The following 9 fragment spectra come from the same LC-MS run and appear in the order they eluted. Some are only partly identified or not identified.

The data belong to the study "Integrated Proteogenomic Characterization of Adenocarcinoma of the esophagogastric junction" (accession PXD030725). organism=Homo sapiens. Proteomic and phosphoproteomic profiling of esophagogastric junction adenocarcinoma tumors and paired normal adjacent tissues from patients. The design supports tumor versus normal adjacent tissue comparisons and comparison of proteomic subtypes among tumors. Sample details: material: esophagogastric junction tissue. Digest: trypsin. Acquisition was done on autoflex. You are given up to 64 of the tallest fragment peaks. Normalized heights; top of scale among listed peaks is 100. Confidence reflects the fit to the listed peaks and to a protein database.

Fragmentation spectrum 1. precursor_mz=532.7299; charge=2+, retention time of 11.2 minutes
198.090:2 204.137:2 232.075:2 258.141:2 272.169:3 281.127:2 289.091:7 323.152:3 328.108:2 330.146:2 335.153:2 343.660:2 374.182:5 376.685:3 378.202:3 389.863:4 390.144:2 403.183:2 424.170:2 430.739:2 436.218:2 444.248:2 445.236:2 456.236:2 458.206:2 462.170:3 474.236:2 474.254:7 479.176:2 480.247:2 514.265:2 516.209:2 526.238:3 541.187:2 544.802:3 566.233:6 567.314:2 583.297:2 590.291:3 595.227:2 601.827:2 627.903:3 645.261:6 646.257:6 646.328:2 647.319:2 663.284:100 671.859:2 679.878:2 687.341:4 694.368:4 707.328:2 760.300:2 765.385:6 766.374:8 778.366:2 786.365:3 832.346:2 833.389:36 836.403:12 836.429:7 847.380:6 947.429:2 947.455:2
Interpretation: AC(cam)GLPSGSC(cam)R
Est. probability: 99%
Also possible: -
Theoretical neutral mass: 1063.4539 Da
Fragment ions: 232.08 b2, 289.09 b3, 335.15 y2, 462.17 y4-NH3, 566.23 y5, 646.26 y6-NH3, 663.28 y6, 833.39 y8

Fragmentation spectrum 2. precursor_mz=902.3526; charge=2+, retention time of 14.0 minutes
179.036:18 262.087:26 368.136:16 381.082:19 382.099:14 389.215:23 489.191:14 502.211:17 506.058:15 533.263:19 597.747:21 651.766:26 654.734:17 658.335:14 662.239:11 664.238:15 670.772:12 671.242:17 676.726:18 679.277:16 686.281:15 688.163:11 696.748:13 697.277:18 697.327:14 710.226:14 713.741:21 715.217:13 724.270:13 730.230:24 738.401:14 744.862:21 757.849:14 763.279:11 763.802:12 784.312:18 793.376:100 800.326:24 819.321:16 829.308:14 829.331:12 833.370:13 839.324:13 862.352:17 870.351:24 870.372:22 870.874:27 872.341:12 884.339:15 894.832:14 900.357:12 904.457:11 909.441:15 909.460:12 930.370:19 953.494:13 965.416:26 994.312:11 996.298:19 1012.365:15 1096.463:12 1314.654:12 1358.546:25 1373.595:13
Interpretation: M(ox)GGGGAM(ox)NMGDPYGSGGQK
Est. probability: 80%
Also possible: anything else, 20%
Fragment ions: 262.09 b3, 389.22 y4, 533.26 y6, 670.77 y13-NH3(2+), 679.28 y13(2+), 793.38 y8, 800.33 y17(2+), 870.35 precursor-CH4SO(2+), 965.42 y10, 994.31 b11-NH3, 1096.46 y11

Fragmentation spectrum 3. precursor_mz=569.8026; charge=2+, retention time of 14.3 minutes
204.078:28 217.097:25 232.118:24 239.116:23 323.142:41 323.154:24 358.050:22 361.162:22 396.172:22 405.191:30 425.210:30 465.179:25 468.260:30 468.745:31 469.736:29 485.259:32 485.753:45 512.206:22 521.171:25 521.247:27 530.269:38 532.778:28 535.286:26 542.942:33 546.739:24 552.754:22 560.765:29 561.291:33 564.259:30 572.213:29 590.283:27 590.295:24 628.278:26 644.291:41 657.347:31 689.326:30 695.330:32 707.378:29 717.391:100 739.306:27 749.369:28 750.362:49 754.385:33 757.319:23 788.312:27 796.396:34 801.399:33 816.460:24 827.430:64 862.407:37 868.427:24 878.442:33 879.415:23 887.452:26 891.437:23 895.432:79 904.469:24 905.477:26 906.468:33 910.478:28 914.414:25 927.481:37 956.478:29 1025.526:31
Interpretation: GQHVIC(cam)VTPK
Est. probability: 90%
Also possible: -
Theoretical neutral mass: 1137.5965 Da
Fragment ions: 323.14 b3, 405.19 b4-NH3, 468.26 y8-H2O(2+), 468.75 y8-NH3(2+), 532.78 y9-NH3(2+), 535.29 b5, 561.29 precursor-NH3(2+), 695.33 b6, 717.39 y6, 816.46 y7, 895.43 b8

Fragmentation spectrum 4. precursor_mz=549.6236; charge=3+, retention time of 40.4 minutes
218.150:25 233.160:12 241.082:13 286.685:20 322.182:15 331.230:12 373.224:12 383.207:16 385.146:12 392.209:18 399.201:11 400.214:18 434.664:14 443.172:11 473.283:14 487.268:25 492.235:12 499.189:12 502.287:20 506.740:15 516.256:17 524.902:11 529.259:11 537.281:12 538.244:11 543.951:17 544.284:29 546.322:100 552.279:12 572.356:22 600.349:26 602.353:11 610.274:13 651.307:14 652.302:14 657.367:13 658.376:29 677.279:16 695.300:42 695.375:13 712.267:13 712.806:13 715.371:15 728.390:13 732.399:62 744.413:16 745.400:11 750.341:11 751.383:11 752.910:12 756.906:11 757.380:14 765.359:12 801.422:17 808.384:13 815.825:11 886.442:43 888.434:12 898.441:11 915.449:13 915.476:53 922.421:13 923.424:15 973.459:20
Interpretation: KVC(cam)IVGSGNWGSAIAK
Est. probability: 99%
Also possible: -
Theoretical neutral mass: 1645.8610 Da
Fragment ions: 218.15 y2, 331.23 y3, 392.21 b8-H2O(2+), 543.95 precursor-NH3(3+), 544.28 precursor-NH3(3+)+i, 546.32 y6, 572.36 a5, 600.35 b5, 657.37 b6, 715.37 b14(2+), 732.40 y7, 744.41 b7, 751.38 y15-NH3(2+), 801.42 b8, 886.44 y9-NH3, 898.44 b9-NH3, 915.48 b9, 973.46 y10-NH3
Looks chimeric with: KAGTQIENIEEDFR/3 at m/z 550.61, with 695.30 y5, 728.39 b7, 808.38 y6, 922.42 y7

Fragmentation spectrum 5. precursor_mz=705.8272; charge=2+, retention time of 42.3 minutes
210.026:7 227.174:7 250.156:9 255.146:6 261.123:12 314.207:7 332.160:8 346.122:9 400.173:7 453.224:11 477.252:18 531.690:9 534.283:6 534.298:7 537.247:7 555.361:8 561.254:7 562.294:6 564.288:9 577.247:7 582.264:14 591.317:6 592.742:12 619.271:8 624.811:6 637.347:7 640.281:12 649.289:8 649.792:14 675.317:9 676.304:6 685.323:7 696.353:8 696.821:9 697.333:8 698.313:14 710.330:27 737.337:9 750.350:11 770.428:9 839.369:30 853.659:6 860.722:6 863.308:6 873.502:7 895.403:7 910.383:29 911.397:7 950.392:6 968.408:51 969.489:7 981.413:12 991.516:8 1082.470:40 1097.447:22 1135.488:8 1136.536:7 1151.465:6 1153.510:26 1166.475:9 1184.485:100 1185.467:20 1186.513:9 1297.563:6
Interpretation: ILSEEEQEMFR
Est. probability: 99%
Also possible: -
Theoretical neutral mass: 1409.6497 Da
Fragment ions: 227.17 b2, 314.21 b3, 346.12 int SEE, 453.22 y3, 582.26 y4, 592.74 y9(2+), 640.28 y10-H2O(2+), 649.29 y10(2+), 696.82 precursor-H2O(2+), 710.33 y5, 839.37 y6, 950.39 y7-H2O, 968.41 y7, 1097.45 y8, 1166.48 y9-H2O, 1184.49 y9, 1297.56 y10

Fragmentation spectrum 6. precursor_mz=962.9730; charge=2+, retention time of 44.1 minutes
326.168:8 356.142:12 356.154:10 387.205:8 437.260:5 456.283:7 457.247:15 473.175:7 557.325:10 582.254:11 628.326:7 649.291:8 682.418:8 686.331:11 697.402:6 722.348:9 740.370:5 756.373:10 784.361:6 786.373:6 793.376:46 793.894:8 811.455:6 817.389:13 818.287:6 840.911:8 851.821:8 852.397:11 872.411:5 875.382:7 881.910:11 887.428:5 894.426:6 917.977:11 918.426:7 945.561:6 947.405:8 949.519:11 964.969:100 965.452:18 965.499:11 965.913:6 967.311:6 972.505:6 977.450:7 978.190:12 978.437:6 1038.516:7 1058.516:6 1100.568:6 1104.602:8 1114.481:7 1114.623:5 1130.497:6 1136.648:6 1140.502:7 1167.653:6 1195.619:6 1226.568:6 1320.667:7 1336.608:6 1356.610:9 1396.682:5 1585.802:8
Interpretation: VVQELLEHGVC(cam)EEVER
Est. probability: 90%
Also possible: -
Theoretical neutral mass: 1923.9360 Da
Fragment ions: 682.42 b6, 811.46 b7, 977.45 y8, 1104.60 b10, 1114.48 y9, 1356.61 y11

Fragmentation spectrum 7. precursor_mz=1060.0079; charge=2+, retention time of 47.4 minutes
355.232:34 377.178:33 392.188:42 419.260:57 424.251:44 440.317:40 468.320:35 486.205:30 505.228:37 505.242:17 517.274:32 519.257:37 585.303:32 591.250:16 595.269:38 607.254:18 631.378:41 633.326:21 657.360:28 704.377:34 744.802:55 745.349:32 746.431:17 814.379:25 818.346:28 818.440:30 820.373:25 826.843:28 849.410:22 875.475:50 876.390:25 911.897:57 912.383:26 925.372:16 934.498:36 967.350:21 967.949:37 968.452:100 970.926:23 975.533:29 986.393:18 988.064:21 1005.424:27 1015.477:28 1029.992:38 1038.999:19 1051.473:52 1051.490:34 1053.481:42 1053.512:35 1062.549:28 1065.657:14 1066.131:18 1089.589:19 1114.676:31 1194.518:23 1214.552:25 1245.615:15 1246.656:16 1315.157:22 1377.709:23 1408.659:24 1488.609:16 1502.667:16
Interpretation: AIIGLYNYAHEMTHGASDR
Est. probability: 90%
Also possible: -
Theoretical neutral mass: 2117.9953 Da
Fragment ions: 355.23 b4, 377.18 y3, 468.32 b5, 505.24 y5, 631.38 b6, 967.95 y17(2+), 986.39 y9-NH3, 1015.48 y18-H2O(2+), 1051.49 precursor-NH3(2+), 1194.52 y11-NH3, 1245.62 b11, 1488.61 y13

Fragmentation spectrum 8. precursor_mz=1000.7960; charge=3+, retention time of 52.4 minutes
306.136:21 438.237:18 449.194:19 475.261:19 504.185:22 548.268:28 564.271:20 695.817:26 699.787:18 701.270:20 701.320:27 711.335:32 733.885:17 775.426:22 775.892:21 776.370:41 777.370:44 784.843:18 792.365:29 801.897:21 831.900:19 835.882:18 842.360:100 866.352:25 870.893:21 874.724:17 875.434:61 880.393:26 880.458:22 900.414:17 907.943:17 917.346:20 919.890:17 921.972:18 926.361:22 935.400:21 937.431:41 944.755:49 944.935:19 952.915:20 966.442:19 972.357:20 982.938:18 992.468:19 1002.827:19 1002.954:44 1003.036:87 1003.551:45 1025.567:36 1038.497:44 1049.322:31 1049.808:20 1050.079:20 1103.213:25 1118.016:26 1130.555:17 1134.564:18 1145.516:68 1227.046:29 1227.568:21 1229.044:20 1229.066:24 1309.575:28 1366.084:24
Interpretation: VAVDYYGDC(cam)QAVGVLSEHSSVAEC(cam)ASVK
Est. probability: 60%
Also possible: anything else, 40%
Fragment ions: 548.27 b5, 564.27 y5, 695.82 y13(2+), 711.34 b6, 801.90 y15(2+), 1145.52 y22(2+), 1227.05 y23(2+), 1366.08 y25(2+)

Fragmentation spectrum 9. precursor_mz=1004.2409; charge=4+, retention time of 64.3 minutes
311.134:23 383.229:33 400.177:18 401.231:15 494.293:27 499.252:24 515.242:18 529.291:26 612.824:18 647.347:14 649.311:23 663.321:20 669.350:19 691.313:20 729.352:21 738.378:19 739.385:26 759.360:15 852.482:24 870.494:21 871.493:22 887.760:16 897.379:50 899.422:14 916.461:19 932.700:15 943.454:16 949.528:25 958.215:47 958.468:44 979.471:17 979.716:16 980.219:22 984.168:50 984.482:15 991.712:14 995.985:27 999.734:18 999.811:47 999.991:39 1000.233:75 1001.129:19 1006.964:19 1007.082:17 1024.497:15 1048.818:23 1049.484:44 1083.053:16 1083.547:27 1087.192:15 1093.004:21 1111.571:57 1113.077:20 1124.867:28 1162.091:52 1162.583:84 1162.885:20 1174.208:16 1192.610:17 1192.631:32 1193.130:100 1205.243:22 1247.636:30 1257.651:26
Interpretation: VSTLQDLLFHSDC(cam)VTLHC(cam)GLNEHNHHLINDFTVK
Est. probability: 90%
Also possible: -
Theoretical neutral mass: 4012.9312 Da
Fragment ions: 383.23 b4-H2O, 494.29 y4, 529.29 b5, 612.82 b11-NH3(2+), 669.35 y11(2+), 739.39 b7-H2O, 852.48 b8-H2O, 870.49 b8, 871.49 b8+i, 949.53 y8, 979.47 y33(4+), 979.72 y33(4+)+i, 999.73 precursor-H2O(4+), 999.81 y25(3+), 999.99 precursor-NH3(4+), 1000.23 precursor-NH3(4+)+i, 1024.50 y17(2+), 1048.82 y26(3+), 1093.00 y18(2+), 1174.21 b30(3+), 1205.24 y30(3+)